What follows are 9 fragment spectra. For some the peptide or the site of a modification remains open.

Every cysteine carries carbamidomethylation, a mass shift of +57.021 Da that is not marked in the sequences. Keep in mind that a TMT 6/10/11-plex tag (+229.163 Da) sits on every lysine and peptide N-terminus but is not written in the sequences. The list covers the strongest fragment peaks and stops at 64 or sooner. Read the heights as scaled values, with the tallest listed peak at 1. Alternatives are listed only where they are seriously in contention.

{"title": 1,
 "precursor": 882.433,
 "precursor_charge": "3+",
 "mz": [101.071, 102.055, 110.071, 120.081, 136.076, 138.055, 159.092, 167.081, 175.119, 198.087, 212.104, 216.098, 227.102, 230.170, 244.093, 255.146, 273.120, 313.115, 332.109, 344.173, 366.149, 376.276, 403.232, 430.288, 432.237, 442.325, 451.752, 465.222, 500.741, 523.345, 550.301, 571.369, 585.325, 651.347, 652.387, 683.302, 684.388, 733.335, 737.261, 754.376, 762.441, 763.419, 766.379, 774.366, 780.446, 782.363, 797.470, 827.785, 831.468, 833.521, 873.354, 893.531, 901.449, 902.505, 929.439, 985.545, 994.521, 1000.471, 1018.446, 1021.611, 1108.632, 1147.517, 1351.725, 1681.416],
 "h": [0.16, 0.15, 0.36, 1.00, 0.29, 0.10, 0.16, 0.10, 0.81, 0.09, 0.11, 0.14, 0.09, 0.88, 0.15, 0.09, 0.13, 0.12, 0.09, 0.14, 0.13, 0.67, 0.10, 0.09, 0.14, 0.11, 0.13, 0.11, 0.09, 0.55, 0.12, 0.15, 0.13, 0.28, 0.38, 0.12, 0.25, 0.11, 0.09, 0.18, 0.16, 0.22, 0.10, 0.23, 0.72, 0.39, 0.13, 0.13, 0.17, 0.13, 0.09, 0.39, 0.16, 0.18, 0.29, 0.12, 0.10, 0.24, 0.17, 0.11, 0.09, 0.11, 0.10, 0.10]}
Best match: ATS(+79.97)NVFAM(+15.99)FDQSQIQEFK (confidence 70%) / AT(+79.97)SNVFAM(+15.99)FDQSQIQEFK (confidence 25%)
Precursor neutral mass: 2644.277 Da
Fragment matches (top candidate):
- y1, 376.276
- y2, 523.345
- y3, 652.387
- y4, 780.446
- y5, 893.531
- y7, 1108.632
- y9, 1351.725
- b4, 683.302
- b5, 782.363
- b6, 929.439
- b7, 1000.471
- b8, 1147.517
- y4-H2O, 762.441
- y4-NH3, 763.419
- b4-H3PO4, 585.325
- b5-H3PO4, 684.388
- b6-H3PO4, 831.468
- b7-H3PO4, 902.505
- a5, 754.376
- internal-QS-H2O, 198.087
- internal-QS, 216.098
- internal-DQ, 244.093
- internal-FAM(+15.99), 366.149
- imm Q, 101.071
- imm E, 102.055
- imm F, 120.081
- whole tag, 230.170

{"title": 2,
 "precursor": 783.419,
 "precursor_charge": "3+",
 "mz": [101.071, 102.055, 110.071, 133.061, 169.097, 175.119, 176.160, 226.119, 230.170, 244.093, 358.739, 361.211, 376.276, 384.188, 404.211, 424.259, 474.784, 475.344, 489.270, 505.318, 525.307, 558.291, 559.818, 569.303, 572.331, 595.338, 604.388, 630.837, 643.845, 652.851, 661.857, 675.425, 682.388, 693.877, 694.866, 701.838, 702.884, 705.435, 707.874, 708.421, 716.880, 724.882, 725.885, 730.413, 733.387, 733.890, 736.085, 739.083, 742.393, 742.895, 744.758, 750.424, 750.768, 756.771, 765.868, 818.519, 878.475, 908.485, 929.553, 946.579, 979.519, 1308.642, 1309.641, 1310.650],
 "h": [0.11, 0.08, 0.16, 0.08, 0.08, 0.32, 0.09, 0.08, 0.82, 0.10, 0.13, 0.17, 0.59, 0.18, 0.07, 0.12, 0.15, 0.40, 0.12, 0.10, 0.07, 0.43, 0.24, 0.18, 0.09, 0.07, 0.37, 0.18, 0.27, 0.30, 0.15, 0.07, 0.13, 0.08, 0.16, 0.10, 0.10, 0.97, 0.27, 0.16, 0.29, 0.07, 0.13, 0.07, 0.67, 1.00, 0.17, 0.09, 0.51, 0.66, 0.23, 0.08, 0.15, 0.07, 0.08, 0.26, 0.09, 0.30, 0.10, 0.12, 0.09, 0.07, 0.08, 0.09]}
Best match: KEMTTS(+79.97)ADQITEVK (confidence 95%)
Precursor neutral mass: 2347.235 Da | Stretches of unproven order: K1-E2, S6-D8
Fragment matches:
- y1, 376.276
- y2, 475.344
- y3, 604.388
- y4, 705.435
- y5, 818.519
- y6, 946.579
- b2 2+, 358.739
- b3 2+, 424.259
- b4 2+, 474.784
- b5 2+, 525.307
- b8 2+, 701.838
- b9 2+, 765.868
- y6-NH3, 929.553
- b6-H3PO4 2+, 559.818
- b7-H3PO4 2+, 595.338
- b8-H3PO4 2+, 652.851
- b9-H3PO4 2+, 716.880
- imm Q, 101.071
- imm E, 102.055
- whole tag, 230.170

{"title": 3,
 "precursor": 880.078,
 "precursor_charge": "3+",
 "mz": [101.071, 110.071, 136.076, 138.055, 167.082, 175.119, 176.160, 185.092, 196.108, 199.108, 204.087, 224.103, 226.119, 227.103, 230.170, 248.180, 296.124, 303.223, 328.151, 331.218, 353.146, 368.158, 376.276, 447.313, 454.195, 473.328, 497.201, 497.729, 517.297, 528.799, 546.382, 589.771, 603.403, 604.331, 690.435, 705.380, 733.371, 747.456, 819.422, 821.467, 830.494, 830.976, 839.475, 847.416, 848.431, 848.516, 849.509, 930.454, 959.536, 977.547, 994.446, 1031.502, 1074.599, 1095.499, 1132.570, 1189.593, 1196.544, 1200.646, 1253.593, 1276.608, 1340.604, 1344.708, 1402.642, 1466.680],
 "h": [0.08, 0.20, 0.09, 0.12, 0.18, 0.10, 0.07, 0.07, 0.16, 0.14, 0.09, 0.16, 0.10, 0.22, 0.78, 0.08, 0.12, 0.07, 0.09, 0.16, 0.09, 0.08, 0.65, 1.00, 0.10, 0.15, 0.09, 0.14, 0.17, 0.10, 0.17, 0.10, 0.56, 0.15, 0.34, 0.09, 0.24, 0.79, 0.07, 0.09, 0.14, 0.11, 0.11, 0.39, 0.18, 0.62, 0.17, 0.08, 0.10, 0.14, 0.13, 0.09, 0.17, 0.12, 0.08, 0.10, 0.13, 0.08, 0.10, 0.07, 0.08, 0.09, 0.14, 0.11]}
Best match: TWSENM(+15.99)TTGSGS(+79.97)PETGSGVAK (confidence 95%)
Precursor neutral mass: 2637.212 Da | Stretches of unproven order: G9-S10, G11-S12, E14-T15
Fragment matches:
- y1, 376.276
- y2, 447.313
- y3, 546.382
- y4, 603.403
- y5, 690.435
- y6, 747.456
- y8, 977.547
- y9, 1074.599
- b1, 331.218
- b2, 517.297
- b3, 604.331
- b4, 733.371
- b5, 847.416
- b6, 994.446
- b7, 1095.499
- b8, 1196.544
- b10, 1340.604
- y7-H2O, 830.494
- y8-H2O, 959.536
- y9-H2O 2+, 528.799
- y11-H3PO4, 1200.646
- y13-H3PO4, 1344.708
- b6-CH4SO, 930.454
- b7-CH4SO, 1031.502
- b10-CH4SO, 1276.608
- a1, 303.223
- a4, 705.380
- a5, 819.422
- internal-PE-CO, 199.108
- internal-PE, 227.103
- internal-PET, 328.151
- whole tag, 230.170

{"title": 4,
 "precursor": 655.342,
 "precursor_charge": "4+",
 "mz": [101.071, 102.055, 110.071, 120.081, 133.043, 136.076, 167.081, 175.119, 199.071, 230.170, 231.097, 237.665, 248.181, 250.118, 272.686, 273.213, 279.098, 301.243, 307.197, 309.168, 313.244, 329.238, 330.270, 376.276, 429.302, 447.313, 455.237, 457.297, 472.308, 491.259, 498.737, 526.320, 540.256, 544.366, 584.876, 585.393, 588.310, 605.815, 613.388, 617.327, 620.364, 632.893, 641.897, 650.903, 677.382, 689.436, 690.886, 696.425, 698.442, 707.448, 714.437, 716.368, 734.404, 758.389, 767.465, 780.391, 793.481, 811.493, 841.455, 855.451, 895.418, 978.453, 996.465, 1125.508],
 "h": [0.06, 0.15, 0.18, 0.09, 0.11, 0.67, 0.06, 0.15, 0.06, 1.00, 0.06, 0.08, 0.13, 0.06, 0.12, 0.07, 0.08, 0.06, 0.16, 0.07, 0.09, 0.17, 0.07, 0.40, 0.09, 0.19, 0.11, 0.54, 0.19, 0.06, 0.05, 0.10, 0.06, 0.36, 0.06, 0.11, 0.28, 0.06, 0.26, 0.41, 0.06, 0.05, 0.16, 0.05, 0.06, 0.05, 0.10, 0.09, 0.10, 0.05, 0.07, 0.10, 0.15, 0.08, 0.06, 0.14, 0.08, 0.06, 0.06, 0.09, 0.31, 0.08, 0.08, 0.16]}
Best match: VQCYDTELNKPTS(+79.97)PAK (confidence 99%)
Precursor neutral mass: 2617.339 Da | Stretches of unproven order: N9-K10, P11-S13
Fragment matches:
- y1, 376.276
- y2, 447.313
- y3, 544.366
- y3 2+, 272.686
- y6 2+, 455.237
- y8 2+, 690.886
- b1, 329.238
- b2, 457.297
- b3, 617.327
- b4, 780.391
- b5, 895.418
- b6, 996.465
- b7, 1125.508
- b10 2+, 855.451
- y4-H3PO4, 613.388
- y4-H3PO4 2+, 307.197
- y5-H3PO4, 714.437
- y6-H3PO4, 811.493
- y7-H3PO4 2+, 584.876
- y8-H3PO4 2+, 641.897
- y9-H3PO4 2+, 698.442
- b6-H2O, 978.453
- a1, 301.243
- a2, 429.302
- internal-TE, 231.097
- internal-YD, 279.098
- internal-NK, 472.308
- internal-LNK, 585.393
- imm Q, 101.071
- imm E, 102.055
- imm C(cam), 133.043
- imm Y, 136.076
- whole tag, 230.170

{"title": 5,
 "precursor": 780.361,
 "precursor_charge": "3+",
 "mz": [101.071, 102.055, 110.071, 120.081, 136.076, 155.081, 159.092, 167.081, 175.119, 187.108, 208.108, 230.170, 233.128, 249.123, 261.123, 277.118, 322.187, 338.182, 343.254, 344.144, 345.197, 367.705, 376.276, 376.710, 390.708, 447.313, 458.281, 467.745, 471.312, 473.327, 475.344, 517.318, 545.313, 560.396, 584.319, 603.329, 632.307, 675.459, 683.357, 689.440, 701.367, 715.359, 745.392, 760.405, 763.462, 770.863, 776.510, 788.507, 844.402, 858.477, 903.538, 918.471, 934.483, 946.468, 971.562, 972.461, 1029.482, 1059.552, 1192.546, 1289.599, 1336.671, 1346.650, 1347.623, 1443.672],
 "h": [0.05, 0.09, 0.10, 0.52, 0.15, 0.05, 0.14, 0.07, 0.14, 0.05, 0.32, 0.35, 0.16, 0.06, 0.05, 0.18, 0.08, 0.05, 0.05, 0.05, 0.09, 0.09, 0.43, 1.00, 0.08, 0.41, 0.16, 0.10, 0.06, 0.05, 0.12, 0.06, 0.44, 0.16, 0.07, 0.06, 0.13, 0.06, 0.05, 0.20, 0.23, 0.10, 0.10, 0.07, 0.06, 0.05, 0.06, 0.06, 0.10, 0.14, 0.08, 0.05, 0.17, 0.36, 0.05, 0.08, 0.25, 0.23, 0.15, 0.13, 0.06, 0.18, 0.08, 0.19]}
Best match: DLSSS(+79.97)PPGPYGQEMYVFR (confidence 80%) / DLSS(+79.97)SPPGPYGQEMYVFR (confidence 20%)
Precursor neutral mass: 2338.061 Da
Fragment matches (top candidate):
- y1, 175.119
- y2, 322.187
- y4, 584.319
- y5, 715.359
- y6, 844.402
- y7, 972.461
- y8, 1029.482
- y9, 1192.546
- y10, 1289.599
- y12, 1443.672
- y13 2+, 770.863
- b1, 345.197
- b2, 458.281
- b3, 545.313
- b5-H3PO4, 701.367
- a3, 517.318
- imm Q, 101.071
- imm E, 102.055
- imm F, 120.081
- imm Y, 136.076
- whole tag, 230.170

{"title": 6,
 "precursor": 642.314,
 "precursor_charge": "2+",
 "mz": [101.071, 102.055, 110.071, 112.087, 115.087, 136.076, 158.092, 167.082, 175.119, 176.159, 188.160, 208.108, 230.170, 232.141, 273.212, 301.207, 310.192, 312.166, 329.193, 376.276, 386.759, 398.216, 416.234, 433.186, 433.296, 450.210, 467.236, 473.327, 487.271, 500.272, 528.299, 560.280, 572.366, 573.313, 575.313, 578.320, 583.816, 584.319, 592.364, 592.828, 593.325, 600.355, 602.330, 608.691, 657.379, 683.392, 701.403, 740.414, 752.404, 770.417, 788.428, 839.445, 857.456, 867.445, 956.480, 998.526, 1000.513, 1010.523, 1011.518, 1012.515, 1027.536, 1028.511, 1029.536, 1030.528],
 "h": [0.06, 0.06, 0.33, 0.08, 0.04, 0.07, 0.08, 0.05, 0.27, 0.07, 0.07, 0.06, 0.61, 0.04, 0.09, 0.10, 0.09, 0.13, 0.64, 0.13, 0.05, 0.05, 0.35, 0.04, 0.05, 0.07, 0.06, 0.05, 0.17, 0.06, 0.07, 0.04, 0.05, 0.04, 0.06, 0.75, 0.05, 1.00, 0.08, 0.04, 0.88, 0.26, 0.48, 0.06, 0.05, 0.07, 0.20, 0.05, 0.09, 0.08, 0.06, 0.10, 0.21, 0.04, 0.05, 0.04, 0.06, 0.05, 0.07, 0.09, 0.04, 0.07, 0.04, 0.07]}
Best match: ADALTSS(+79.97)PGR (confidence 98%)
Precursor neutral mass: 1282.613 Da | Stretches of unproven order: none
Fragment matches:
- y1, 175.119
- y2, 232.141
- y3, 329.193
- b1, 301.207
- b2, 416.234
- b3, 487.271
- b4, 600.355
- b5, 701.403
- b6, 788.428
- y1-NH3, 158.092
- y3-NH3, 312.166
- b5-H2O, 683.392
- b6-H2O, 770.417
- b7-H3PO4, 857.456
- a1, 273.212
- precursor-H3PO4 2+, 593.325
- imm R-NH3, 112.087
- whole tag, 230.170

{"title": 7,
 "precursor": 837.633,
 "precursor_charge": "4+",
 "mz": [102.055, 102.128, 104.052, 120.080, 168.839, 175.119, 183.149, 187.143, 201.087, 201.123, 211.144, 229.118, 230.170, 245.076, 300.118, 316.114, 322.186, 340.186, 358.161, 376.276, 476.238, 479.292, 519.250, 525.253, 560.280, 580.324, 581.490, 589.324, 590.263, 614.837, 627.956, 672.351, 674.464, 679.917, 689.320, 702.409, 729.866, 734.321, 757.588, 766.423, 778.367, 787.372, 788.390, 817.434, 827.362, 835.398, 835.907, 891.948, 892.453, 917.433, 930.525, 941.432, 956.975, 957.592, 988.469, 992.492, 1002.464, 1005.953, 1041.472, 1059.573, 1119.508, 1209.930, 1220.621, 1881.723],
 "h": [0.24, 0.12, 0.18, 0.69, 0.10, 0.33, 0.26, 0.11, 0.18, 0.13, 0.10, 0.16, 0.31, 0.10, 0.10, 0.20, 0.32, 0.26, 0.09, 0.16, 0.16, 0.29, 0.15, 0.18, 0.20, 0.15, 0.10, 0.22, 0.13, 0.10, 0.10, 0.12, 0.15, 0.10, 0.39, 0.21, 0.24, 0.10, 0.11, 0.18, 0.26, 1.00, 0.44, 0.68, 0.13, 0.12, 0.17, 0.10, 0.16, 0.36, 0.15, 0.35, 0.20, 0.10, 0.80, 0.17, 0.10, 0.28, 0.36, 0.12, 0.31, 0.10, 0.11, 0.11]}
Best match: SKPADSDS(+79.97)DDDPLEAFMAEVEDQAAR (confidence 75%) / SKPADS(+79.97)DSDDDPLEAFMAEVEDQAAR (confidence 20%)
Precursor neutral mass: 3346.503 Da
Fragment matches (top candidate):
- y1, 175.119
- y5, 560.280
- y6, 689.320
- y7, 788.390
- y8, 917.433
- y9, 988.469
- y10, 1119.508
- b2, 674.464
- b5 2+, 479.292
- b7 2+, 580.324
- b13 2+, 941.432
- b14 2+, 1005.953
- b15 2+, 1041.472
- b8-H3PO4 2+, 614.837
- b9-H3PO4 2+, 672.351
- b10-H3PO4 2+, 729.866
- b11-H3PO4 2+, 787.372
- b11-H2O 2+, 827.362
- b12-H3PO4 2+, 835.907
- b13-H3PO4 2+, 892.453
- b14-H3PO4 2+, 956.975
- b15-H3PO4 2+, 992.492
- internal-PL-CO, 183.149
- internal-EA, 201.087
- internal-EV-CO, 201.123
- internal-PL, 211.144
- internal-EV, 229.118
- internal-ED, 245.076
- internal-PLE, 340.186
- internal-EVE, 358.161
- imm E, 102.055
- imm M, 104.052
- imm F, 120.080
- whole tag, 230.170

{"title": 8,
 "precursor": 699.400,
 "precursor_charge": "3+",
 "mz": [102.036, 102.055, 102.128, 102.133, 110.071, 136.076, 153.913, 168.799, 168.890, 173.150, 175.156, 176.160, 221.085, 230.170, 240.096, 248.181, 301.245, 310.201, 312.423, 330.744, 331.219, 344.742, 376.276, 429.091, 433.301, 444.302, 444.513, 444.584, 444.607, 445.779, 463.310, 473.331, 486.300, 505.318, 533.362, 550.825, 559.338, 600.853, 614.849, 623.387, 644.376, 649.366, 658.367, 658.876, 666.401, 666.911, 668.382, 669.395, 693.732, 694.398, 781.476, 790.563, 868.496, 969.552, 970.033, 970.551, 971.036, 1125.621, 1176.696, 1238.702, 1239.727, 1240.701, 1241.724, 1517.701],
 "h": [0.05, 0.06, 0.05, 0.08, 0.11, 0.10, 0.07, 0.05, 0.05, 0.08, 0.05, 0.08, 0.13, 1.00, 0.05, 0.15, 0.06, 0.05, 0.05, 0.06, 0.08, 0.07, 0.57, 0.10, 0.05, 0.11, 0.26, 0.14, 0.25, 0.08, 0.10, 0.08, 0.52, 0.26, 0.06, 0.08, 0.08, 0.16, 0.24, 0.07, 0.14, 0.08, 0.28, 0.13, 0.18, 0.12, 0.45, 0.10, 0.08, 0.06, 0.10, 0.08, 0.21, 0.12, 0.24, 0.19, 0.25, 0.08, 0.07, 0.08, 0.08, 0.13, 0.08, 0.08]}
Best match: TKPADEQSIYEK (confidence 99%)
Precursor neutral mass: 2095.178 Da | Stretches of unproven order: P3-D5
Fragment matches:
- y1, 376.276
- y2, 505.318
- y3, 668.382
- y4, 781.476
- y5, 868.496
- b1, 331.219
- b2 2+, 344.742
- b5 2+, 486.300
- b6 2+, 550.825
- b7 2+, 614.849
- b8 2+, 658.367
- b8-H2O 2+, 649.366
- precursor-NH3 3+, 693.732
- imm E, 102.055
- imm Y, 136.076
- whole tag, 230.170

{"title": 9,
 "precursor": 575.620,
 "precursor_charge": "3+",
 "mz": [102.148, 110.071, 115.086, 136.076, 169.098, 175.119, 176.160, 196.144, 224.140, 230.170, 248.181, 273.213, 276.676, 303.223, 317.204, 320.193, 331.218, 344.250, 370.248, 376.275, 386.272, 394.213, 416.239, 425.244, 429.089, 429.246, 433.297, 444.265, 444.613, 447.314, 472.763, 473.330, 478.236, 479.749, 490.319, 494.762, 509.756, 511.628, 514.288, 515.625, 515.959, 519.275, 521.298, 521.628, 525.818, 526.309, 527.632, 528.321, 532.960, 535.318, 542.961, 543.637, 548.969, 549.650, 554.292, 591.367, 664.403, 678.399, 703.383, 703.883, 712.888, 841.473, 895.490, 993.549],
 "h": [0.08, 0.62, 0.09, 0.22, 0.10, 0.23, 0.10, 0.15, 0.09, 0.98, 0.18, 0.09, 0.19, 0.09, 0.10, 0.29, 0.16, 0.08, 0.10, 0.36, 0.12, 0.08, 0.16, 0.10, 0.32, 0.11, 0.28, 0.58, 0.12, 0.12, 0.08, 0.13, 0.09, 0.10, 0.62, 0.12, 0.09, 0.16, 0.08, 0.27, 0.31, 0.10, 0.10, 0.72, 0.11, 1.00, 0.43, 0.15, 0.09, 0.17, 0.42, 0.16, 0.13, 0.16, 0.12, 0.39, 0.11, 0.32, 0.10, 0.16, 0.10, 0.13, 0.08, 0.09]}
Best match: RPS(+79.97)SM(+15.99)YSTGGK (confidence 90%) / RPSS(+79.97)M(+15.99)YSTGGK (confidence 10%)
Precursor neutral mass: 1723.838 Da | Stretches of unproven order: P2-Y6
Fragment matches (top candidate):
- y1, 376.275
- y2, 433.297
- y3, 490.319
- y4, 591.367
- y5, 678.399
- b1, 386.272
- b3-H3PO4 2+, 276.676
- b4-H3PO4 2+, 320.193
- precursor-H3PO4 3+, 542.961
- imm Y, 136.076
- whole tag, 230.170

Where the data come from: In terms of species, the sample is from Rattus norvegicus. The proteins were cleaved with trypsin. Data were collected on LTQ Orbitrap Elite.